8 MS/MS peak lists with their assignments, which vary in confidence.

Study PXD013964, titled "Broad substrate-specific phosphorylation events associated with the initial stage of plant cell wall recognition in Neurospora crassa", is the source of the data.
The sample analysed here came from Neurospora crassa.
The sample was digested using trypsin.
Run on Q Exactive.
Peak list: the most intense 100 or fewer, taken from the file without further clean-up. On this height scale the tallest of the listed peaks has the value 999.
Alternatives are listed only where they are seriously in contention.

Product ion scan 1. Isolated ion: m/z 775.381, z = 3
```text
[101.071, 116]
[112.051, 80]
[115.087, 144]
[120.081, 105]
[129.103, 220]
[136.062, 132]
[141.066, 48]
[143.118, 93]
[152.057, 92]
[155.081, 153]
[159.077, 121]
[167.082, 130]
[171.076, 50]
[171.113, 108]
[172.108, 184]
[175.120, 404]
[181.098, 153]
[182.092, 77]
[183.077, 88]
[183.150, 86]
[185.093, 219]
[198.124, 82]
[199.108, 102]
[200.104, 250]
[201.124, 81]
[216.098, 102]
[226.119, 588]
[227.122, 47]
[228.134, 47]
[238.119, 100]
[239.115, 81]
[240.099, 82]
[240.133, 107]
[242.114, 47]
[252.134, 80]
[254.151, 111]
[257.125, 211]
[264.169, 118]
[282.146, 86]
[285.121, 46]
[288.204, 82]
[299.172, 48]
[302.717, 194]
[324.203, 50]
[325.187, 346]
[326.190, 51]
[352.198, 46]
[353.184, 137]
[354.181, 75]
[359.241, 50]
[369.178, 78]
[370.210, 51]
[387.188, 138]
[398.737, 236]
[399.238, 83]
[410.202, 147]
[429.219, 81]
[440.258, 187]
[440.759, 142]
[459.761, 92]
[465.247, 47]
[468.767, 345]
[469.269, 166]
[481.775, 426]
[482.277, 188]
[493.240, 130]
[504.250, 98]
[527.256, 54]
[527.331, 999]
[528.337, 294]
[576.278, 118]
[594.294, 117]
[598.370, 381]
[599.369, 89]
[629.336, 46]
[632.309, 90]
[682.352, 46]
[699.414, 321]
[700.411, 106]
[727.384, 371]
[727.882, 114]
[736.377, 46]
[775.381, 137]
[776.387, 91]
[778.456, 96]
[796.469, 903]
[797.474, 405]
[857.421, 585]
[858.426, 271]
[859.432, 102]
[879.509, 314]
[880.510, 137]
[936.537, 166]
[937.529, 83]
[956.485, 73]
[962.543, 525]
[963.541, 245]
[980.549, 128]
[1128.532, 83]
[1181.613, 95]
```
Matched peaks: 527.331 (y5); 796.469 (y8); 797.474 (y8 iso1); 175.120 (y1); 598.370 (y6); 699.414 (y7); 879.509 (y9-H3PO4); 528.337 (y5 iso1); 200.104 (b2); 398.737 (y8^2); 257.125 (b3); 440.258 (y9-H3PO4^2); 172.108 (a2); 181.098 (int PT-H2O); 410.202 (b5-NH3); 440.759 (y9-H3PO4^2 iso1); 353.184 (b4-NH3); 880.510 (y9-H3PO4 iso1); 980.549 (y10-H3PO4); 159.077 (int GT); 264.169 (y5^2); 101.071 (a1); 171.113 (int GL); 240.133 (int APA); 700.411 (y7 iso1); 216.098 (int NT); 199.108 (int PT); 778.456 (y8-H2O); 143.118 (int GL-CO); 599.369 (y6 iso1); 183.077 (b2-NH3); 399.238 (y8^2 iso1); 1128.532 (b13-H2O); 288.204 (y2); 240.099 (b3-NH3); 239.115 (b3-H2O); 201.124 (int VT); 182.092 (b2-H2O); 370.210 (b4); 359.241 (y3); 141.066 (int GT-H2O); 299.172 (int AGLG); 228.134 (int GLG); 682.352 (b8-H2O); 352.198 (b4-H2O)
Candidate: QAGLGTTASNTSGVTT[Phospho]PTAPAAIR as its M+1 isotope (95%)
Explained intensity: 49%; Measured neutral mass: 2323.121 Da (M+1 peak); Stretches of unproven order: Q1-A2, G5-T16, P20-A21

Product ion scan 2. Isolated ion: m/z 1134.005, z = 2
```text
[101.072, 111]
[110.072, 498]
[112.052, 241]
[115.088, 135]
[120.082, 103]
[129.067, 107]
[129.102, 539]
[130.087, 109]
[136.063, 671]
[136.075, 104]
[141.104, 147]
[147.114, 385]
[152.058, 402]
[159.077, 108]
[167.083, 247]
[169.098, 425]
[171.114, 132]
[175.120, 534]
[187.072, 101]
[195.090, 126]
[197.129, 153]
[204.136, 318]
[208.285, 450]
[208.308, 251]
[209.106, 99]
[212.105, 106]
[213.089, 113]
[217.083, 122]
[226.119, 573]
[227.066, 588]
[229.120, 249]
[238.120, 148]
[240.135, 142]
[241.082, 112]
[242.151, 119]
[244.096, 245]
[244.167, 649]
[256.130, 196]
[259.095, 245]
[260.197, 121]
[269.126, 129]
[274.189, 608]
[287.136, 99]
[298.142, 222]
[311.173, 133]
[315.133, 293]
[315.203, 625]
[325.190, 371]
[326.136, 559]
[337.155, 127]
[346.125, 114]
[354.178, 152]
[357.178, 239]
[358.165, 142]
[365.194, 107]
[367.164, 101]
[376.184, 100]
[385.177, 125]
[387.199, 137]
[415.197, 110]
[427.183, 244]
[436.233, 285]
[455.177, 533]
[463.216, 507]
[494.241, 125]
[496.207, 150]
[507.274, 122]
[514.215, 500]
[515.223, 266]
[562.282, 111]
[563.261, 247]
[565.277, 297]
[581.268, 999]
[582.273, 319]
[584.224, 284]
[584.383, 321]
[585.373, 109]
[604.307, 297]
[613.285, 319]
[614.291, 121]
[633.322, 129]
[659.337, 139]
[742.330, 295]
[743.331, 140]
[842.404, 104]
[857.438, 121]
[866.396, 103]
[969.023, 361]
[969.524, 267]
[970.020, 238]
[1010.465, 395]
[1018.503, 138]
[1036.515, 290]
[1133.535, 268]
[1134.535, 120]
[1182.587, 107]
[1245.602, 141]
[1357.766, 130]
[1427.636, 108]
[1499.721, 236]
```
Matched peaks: 129.102 (y1-H2O); 463.216 (y5); 110.072 (immonium H); 147.114 (y1); 204.136 (y2); 436.233 (b5); 633.322 (y7); 195.090 (b2); 507.274 (b6); 562.282 (y6); 130.087 (y1-NH3); 365.194 (b4); 376.184 (y4)
Candidate: HGVAAASSSS[Phospho]PTAASAAEAVSGDGK as its M+1 isotope (25%) or HGVAAASSS[Phospho]SPTAASAAEAVSGDGK as its M+1 isotope (20%) or HGVAAAS[Phospho]SSSPTAASAAEAVSGDGK as its M+1 isotope (20%) or HGVAAASSSSPTAAS[Phospho]AAEAVSGDGK as its M+1 isotope (10%)
Measured neutral mass: 2265.995 Da (M+1 peak)

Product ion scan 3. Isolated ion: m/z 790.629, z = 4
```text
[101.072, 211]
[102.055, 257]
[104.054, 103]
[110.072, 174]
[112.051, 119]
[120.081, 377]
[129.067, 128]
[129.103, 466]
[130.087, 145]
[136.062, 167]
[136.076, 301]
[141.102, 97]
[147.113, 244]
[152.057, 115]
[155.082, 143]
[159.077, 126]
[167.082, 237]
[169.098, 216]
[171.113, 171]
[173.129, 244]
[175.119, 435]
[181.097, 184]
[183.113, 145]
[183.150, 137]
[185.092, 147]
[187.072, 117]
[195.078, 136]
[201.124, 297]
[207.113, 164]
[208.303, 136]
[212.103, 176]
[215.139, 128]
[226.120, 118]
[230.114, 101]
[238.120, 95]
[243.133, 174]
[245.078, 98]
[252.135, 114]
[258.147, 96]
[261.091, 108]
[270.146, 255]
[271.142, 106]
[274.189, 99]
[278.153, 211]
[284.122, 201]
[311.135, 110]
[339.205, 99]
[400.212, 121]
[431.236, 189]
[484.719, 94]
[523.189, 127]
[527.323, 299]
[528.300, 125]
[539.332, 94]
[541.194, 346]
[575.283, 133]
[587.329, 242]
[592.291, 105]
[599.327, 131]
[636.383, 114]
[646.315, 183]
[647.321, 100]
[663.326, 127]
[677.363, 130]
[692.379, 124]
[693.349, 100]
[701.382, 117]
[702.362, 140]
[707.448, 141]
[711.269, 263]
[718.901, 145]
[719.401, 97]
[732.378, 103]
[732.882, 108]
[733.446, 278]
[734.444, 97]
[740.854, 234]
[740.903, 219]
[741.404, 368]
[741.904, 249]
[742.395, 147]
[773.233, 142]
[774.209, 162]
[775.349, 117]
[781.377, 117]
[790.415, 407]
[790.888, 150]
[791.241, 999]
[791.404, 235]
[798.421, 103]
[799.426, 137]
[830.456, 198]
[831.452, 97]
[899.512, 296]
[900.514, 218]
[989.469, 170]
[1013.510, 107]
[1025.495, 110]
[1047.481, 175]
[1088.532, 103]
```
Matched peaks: 175.119 (y1); 587.329 (y6); 101.072 (immonium Q); 431.236 (y4); 171.113 (b2); 799.426 (y8 iso1); 798.421 (y8)
Candidate: LGVNGVTS[Phospho]PNGSNSNLRPSSSPTGPNGVQAGR as its M+1 isotope (20%) or LGVNGVTSPNGSNSNLRPSSS[Phospho]PTGPNGVQAGR as its M+1 isotope (10%) or LGVNGVTSPNGSNS[Phospho]NLRPSSSPTGPNGVQAGR as its M+1 isotope (5%) or LGVNGVTSPNGS[Phospho]NSNLRPSSSPTGPNGVQAGR as its M+1 isotope (5%)
Measured neutral mass: 3158.487 Da (M+1 peak)

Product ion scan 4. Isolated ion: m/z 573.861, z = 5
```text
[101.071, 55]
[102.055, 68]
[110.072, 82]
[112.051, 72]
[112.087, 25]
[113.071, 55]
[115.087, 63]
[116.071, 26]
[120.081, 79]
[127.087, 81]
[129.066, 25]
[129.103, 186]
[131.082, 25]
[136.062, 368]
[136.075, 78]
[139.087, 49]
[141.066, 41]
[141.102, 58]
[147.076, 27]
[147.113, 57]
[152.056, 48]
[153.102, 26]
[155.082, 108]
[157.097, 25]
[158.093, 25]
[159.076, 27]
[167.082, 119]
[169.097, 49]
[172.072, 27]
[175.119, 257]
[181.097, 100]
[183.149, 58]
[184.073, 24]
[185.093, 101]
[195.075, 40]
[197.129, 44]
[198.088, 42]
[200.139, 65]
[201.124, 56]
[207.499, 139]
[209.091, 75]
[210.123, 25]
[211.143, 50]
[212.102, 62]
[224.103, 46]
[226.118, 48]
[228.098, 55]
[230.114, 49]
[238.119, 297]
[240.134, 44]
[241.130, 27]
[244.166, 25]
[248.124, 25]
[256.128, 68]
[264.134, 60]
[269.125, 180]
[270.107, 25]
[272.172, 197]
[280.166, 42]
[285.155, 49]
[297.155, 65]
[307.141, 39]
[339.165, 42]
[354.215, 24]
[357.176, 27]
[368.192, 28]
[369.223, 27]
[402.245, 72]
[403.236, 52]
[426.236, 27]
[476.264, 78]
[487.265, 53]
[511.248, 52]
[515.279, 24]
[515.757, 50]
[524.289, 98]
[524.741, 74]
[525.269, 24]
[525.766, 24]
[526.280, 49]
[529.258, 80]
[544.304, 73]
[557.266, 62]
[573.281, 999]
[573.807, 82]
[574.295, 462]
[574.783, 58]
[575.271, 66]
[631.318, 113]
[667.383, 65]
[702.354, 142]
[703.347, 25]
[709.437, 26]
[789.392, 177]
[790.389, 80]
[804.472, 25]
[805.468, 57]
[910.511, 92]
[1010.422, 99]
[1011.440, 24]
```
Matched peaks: 238.119 (b3-H2O); 175.119 (y1); 269.125 (int PGN); 789.392 (y7); 702.354 (y6); 167.082 (b2-H2O); 631.318 (y5); 185.093 (b2); 790.389 (y7 iso1); 529.258 (b6); 402.245 (y3); 256.128 (b3); 212.102 (int ASA-H2O); 511.248 (b6-H2O); 285.155 (int GNL); 230.114 (int ASA); 226.118 (int APG); 339.165 (b4-H2O); 357.176 (b4); 157.097 (a2); 158.093 (y1-NH3); 112.087 (immonium R-NH3)
Candidate: PSATTAS[Phospho]TNGANGASASPAPGNLSANDNIR as its M+1 isotope (30%) or PSATTASTNGANGASAS[Phospho]PAPGNLSANDNIR as its M+1 isotope (20%) or PSATTAST[Phospho]NGANGASASPAPGNLSANDNIR as its M+1 isotope (20%) or PSATTASTNGANGAS[Phospho]ASPAPGNLSANDNIR as its M+1 isotope (5%)
Measured neutral mass: 2864.269 Da (M+1 peak)

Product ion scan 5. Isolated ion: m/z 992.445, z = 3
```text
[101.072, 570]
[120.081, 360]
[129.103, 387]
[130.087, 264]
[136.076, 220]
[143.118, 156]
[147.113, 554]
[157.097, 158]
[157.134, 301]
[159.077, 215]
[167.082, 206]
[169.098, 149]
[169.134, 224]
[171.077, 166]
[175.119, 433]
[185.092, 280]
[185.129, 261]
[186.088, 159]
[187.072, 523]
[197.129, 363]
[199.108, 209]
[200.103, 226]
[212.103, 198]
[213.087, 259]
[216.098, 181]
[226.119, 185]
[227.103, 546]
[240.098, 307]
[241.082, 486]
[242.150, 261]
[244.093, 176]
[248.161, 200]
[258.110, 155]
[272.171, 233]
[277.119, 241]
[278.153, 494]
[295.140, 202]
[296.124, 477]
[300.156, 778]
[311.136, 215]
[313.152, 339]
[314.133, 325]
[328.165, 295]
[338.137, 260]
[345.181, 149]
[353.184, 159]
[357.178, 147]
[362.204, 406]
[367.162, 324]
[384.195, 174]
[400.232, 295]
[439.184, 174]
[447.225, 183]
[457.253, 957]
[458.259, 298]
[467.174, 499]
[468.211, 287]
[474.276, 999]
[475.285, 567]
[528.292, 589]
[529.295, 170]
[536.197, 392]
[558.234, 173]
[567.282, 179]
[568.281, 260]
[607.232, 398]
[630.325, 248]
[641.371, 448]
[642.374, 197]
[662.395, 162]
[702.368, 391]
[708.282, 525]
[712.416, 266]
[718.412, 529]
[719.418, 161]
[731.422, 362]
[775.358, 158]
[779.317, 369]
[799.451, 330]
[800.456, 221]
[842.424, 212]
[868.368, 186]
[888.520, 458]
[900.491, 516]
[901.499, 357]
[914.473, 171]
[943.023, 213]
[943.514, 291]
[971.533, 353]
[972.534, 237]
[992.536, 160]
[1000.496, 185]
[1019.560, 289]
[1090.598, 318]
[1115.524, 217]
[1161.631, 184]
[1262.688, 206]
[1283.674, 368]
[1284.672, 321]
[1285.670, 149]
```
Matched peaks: 474.276 (y4); 457.253 (y4-NH3); 300.156 (b3); 101.072 (immonium Q); 147.113 (y1); 187.072 (b2); 278.153 (y2); 702.368 (y6); 129.103 (y1-H2O); 120.081 (immonium F); 458.259 (y4-NH3 iso1); 328.165 (int QAQ); 130.087 (y1-NH3); 1115.524 (y11-H3PO4); 159.077 (a2); 842.424 (y8-H3PO4); 1000.496 (y10-H3PO4); 447.225 (b4); 775.358 (b7)
Candidate: DALFEQAQQLQSTDSVDGTAS[Phospho]PMPVMK as its M+1 isotope (85%)
Explained intensity: 26%; Measured neutral mass: 2974.313 Da (M+1 peak); Stretches of unproven order: D1-A2, E5-A7, Q8-S21, P22-M23, P24-V25

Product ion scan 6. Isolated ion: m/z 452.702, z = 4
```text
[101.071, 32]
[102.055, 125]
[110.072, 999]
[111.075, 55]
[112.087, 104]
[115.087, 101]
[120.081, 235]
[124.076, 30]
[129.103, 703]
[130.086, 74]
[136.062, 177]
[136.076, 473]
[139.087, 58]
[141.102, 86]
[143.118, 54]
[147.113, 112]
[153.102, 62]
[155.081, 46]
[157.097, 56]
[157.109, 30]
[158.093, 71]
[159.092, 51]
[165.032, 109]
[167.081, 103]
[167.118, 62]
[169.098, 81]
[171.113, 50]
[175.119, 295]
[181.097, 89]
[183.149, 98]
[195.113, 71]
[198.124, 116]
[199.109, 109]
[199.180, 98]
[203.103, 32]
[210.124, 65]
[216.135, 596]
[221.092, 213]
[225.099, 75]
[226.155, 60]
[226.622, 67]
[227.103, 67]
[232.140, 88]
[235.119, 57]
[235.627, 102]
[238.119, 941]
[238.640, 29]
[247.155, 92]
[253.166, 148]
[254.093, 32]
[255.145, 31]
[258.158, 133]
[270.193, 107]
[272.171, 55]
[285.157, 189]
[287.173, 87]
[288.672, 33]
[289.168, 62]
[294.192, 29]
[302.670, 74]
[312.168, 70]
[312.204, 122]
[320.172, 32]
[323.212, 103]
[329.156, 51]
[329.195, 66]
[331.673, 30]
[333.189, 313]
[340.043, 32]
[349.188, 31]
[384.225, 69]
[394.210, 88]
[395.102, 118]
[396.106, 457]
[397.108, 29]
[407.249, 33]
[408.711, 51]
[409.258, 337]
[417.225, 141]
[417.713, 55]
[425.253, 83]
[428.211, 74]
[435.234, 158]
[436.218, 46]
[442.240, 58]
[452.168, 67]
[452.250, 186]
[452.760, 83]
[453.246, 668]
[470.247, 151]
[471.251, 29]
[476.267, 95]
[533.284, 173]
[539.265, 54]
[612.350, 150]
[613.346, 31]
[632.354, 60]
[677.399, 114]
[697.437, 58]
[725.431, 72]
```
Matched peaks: 110.072 (immonium H); 136.076 (immonium Y); 333.189 (y3); 175.119 (y1); 470.247 (y4); 253.166 (b2-NH3); 102.055 (immonium E); 270.193 (b2); 112.087 (immonium R-NH3); 235.627 (y4^2); 476.267 (b4-H3PO4); 232.140 (y2); 302.670 (b5-H3PO4^2); 428.211 (parent-H3PO4^4); 158.093 (y1-NH3); 226.622 (y4-H2O^2); 417.713 (b7-H3PO4^2); 111.075 (immonium H iso1); 407.249 (b3); 101.071 (immonium Q); 157.109 (y1-H2O); 238.640 (b4-H3PO4^2); 471.251 (y4 iso1)
Candidate: IRHS[Phospho]QETENYHTGR (99%)
Explained intensity: 27%; Measured neutral mass: 1806.779 Da; Stretches of unproven order: I1-R2, S4-Y10

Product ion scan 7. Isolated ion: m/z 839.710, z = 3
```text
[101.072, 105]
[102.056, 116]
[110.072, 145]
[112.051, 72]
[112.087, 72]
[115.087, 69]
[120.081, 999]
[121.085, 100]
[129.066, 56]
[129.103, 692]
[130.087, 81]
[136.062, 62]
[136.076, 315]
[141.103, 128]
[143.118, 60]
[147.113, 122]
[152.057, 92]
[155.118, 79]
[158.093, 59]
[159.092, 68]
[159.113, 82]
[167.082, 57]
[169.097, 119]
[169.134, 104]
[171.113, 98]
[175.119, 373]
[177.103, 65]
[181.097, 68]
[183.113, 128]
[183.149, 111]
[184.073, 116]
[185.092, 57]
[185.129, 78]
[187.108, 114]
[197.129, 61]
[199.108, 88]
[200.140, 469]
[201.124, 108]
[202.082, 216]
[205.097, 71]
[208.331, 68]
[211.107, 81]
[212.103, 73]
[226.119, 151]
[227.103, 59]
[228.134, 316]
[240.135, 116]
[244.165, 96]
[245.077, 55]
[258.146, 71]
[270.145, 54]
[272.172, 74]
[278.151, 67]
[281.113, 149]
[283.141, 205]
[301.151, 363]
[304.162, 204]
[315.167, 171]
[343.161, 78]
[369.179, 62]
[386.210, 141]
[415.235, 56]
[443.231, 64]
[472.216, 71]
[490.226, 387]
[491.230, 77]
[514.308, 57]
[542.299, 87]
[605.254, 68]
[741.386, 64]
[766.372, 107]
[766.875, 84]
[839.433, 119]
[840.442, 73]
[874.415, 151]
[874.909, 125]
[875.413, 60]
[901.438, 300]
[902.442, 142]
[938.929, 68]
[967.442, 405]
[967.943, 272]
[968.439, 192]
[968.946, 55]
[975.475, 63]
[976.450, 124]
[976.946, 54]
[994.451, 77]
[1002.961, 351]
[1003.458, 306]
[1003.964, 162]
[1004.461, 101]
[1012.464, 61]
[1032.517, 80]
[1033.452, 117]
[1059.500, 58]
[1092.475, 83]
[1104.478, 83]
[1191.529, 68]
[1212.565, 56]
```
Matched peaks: 967.442 (y17-H3PO4^2); 490.226 (y4); 175.119 (y1); 301.151 (b3); 1002.961 (y18-H3PO4^2); 136.076 (immonium Y); 1003.458 (y18-H3PO4^2 iso1); 901.438 (y8); 967.943 (y17-H3PO4^2 iso1); 283.141 (b3-H2O); 304.162 (y2); 968.439 (y17-H3PO4^2 iso2); 315.167 (int SNL); 1003.964 (y18-H3PO4^2 iso2); 874.415 (y15-H3PO4^2); 902.442 (y8 iso1); 874.909 (y15-H3PO4^2 iso1); 169.097 (b2-H2O); 1033.452 (b10-NH3); 102.056 (immonium E); 187.108 (b2); 766.372 (y13-H3PO4^2); 1004.461 (y18-H3PO4^2 iso3); 542.299 (b6); 766.875 (y13-H3PO4^2 iso1); 159.113 (a2); 491.230 (y4 iso1); 112.087 (immonium R-NH3); 472.216 (y4-H2O); 938.929 (y16-H3PO4^2); 605.254 (y5); 875.413 (y15-H3PO4^2 iso2); 158.093 (y1-NH3); 1059.500 (y19-H3PO4^2); 1212.565 (y11-H3PO4); 968.946 (y17-H3PO4^2 iso3)
Candidate: VSNLAGESEYRPMT[Phospho]PAKDGEER as its M+1 isotope (98%)
Explained intensity: 44%; Measured neutral mass: 2516.108 Da (M+1 peak); Stretches of unproven order: V1-S2, L4-G6, E7-T14, P15-K17, G19-E20

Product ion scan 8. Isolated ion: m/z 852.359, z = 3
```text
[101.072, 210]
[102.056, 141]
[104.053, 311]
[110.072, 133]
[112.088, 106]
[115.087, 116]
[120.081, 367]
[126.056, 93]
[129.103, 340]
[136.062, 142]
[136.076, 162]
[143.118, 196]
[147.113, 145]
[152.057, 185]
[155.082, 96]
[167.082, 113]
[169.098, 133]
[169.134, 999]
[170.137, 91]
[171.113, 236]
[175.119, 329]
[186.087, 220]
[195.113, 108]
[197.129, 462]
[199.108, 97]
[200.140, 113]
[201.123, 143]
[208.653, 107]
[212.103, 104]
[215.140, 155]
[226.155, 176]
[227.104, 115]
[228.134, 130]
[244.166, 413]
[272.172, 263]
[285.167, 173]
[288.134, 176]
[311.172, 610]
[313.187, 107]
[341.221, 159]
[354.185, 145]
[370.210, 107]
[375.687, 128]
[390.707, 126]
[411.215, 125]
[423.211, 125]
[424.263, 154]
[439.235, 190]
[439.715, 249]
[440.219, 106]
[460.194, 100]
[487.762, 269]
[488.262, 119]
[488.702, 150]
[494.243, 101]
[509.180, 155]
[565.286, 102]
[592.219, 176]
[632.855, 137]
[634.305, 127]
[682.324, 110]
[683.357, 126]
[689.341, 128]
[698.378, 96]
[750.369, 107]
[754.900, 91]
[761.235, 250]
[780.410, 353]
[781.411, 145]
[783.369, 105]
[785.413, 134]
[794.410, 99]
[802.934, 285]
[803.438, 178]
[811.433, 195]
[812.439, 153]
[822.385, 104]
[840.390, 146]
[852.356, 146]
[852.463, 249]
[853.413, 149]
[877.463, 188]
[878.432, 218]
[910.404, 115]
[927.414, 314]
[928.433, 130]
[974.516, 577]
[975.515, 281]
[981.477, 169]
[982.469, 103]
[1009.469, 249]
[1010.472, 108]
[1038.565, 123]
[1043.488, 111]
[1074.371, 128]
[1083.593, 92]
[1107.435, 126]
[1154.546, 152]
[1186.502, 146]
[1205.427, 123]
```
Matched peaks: 311.172 (int PVN); 244.166 (y2); 129.103 (y1-H2O); 927.414 (y9); 104.053 (immonium M); 761.235 (b6); 101.072 (immonium Q); 592.219 (b5-H3PO4); 226.155 (y2-H2O); 285.167 (b2); 509.180 (b9^2); 1154.546 (y11); 488.702 (b10-H3PO4^2); 840.390 (y8); 147.113 (y1); 354.185 (b3-H3PO4); 1074.371 (b10); 1107.435 (b11-H3PO4); 1205.427 (b11); 910.404 (y9-NH3); 682.324 (y6); 313.187 (y3-H3PO4); 112.088 (immonium R-NH3); 783.369 (y7); 822.385 (y8-H2O); 460.194 (b9-H3PO4^2)
Candidate: RQS[Phospho]S[Phospho]AAGQAGMPVNLSGTGLTS[Phospho]PK (90%) or RQS[Phospho]S[Phospho]AAGQAGMPVNLSGTGLT[Phospho]SPK (5%)
Explained intensity: 27%; Measured neutral mass: 2554.055 Da; Stretches of unproven order: R1-Q2, S3-A6, G7-A9, P12-V13, N14-L15, G19-S22